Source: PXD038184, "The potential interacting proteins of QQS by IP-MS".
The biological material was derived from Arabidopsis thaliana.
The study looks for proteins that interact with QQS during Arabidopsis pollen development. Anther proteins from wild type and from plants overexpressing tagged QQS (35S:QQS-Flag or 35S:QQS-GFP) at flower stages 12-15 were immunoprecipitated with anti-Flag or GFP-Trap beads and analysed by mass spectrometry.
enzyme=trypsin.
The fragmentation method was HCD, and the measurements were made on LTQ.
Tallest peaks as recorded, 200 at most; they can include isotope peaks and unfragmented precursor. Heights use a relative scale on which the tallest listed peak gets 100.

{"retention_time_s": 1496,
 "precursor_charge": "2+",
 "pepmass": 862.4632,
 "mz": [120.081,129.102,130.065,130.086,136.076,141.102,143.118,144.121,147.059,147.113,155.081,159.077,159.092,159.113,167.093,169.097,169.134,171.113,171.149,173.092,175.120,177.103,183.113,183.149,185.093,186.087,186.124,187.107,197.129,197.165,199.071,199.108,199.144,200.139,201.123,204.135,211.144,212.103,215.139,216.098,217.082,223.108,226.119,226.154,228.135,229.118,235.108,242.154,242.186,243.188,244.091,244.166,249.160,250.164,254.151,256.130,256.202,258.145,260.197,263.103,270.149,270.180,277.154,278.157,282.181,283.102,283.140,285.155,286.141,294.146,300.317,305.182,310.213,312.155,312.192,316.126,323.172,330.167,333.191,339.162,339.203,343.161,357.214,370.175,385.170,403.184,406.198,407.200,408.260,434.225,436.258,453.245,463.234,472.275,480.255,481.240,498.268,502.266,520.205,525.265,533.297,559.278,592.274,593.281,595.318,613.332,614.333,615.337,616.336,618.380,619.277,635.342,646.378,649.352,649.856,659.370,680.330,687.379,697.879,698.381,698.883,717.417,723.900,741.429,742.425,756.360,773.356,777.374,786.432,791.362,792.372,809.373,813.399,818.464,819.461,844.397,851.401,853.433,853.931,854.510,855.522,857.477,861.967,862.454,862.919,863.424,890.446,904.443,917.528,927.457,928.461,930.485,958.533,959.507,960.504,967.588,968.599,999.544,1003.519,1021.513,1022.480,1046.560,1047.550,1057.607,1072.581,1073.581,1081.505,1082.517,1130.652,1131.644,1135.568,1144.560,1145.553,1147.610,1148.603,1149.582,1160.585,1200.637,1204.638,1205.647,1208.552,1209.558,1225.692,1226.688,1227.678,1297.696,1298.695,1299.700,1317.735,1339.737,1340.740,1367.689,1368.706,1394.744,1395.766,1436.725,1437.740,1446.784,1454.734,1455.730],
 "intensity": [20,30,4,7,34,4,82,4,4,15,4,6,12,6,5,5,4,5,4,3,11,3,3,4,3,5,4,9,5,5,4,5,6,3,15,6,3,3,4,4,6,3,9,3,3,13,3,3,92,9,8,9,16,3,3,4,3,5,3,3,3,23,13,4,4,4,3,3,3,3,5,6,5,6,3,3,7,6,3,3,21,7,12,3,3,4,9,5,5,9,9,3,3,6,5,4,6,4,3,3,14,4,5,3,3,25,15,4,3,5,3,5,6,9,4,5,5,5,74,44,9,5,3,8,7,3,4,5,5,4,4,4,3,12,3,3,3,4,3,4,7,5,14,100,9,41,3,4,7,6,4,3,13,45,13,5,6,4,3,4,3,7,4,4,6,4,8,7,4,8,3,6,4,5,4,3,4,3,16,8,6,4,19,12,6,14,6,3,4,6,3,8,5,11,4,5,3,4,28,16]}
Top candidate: [Carbamidomethyl]-LVSYGTEVTAIVETGK (80%)
Observed mass: 1722.912 Da
Peak assignments: [(862.454, "parent^2"), (242.186, "a2"), (143.118, "a1"), (136.076, "imm Y"), (129.102, "y1-H2O"), (1454.734, "y14"), (270.180, "b2"), (339.203, "b3-H2O"), (1204.638, "y12"), (1455.730, "y14 13C"), (147.113, "y1"), (533.297, "y5"), (357.214, "b3"), (818.464, "y8"), (243.188, "a2 13C"), (434.225, "y4"), (187.107, "y2-NH3"), (1205.647, "y12 13C"), (1367.689, "y13"), (1046.560, "y10"), (917.528, "y9"), (130.086, "y1-NH3"), (305.182, "y3"), (646.378, "y6"), (312.155, "internal-TEV-H2O"), (204.135, "y2"), (330.167, "internal-TEV"), (171.113, "b1"), (717.417, "y7"), (1147.610, "y11"), (1436.725, "y14-H2O"), (186.124, "y2-H2O"), (502.266, "b4-H2O"), (559.278, "b5-H2O"), (144.121, "a1 13C"), (819.461, "y8 13C"), (1437.740, "y14-H2O 13C")]